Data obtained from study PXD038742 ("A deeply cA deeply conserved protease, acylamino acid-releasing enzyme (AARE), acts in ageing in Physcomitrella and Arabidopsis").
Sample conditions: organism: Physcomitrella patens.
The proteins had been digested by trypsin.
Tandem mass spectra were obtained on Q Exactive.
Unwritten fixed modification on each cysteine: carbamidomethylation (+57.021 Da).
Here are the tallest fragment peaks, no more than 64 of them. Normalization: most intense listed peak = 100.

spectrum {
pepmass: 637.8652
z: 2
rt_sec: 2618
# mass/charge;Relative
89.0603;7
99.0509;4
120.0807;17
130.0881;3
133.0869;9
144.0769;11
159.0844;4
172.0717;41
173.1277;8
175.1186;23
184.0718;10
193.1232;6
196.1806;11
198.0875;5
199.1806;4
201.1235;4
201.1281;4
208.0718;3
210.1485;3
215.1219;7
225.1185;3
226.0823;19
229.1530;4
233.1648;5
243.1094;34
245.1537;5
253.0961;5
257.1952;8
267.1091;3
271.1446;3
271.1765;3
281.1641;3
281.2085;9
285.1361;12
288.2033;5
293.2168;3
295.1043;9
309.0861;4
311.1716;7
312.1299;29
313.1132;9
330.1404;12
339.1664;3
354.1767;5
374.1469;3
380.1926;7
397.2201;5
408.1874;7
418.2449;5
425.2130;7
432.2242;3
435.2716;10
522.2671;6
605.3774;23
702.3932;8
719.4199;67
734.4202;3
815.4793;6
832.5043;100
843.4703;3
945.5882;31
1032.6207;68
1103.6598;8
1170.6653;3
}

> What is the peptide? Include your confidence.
{"NGASIINGLFLR": "99%"}

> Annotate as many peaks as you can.
| m/z | ion |
|---|---|
| 120.0807 | Imm-F |
| 144.0769 | a2 |
| 172.0717 | b2 |
| 173.1277 | internal SI-CO |
| 175.1186 | y1 |
| 201.1235 | internal SI |
| 226.0823 | b3-NH3 |
| 243.1094 | b3 |
| 271.1765 | y2-NH3 |
| 288.2033 | y2 |
| 312.1299 | b4-H2O |
| 313.1132 | b4-NH3 |
| 330.1404 | b4 |
| 418.2449 | y3-NH3 |
| 425.2130 | b5-H2O |
| 432.2242 | internal NGLF |
| 435.2716 | y3 |
| 605.3774 | y5 |
| 702.3932 | y6-NH3 |
| 719.4199 | y6 |
| 815.4793 | y7-NH3 |
| 832.5043 | y7 |
| 945.5882 | y8 |
| 1032.6207 | y9 |
| 1103.6598 | y10 |

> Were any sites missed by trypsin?
The peptide contains none.

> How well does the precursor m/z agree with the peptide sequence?
The theoretical m/z is 637.8644, which gives an error of +1.2 ppm.

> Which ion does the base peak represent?
The m/z 832.5043 peak is y7, meaning the last 7 residues (INGLFLR), charge 1+.

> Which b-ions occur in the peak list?
b2, b3 and b4.